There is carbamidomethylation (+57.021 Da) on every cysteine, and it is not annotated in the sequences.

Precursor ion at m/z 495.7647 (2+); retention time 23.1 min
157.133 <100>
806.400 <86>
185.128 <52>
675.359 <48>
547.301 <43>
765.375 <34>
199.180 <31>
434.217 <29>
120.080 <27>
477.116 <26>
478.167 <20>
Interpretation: AIMQLCVR
ID confidence: confident, 99%
Monoisotopic mass: 989.5150 Da
Mass error: -0.2 ppm
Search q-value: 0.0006
Observed mass: 989.515 Da
Ions assigned: 157.133 a2, 185.128 b2, 434.217 y3, 547.301 y4, 675.359 y5, 806.400 y6

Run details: Recorded for this sample: material: biological traces on historical clothing; extract: SDS-PAGE single band, trypsin digest. The peptides come from proteins digested with trypsin. Measurements were performed with Orbitrap Astral as the instrument.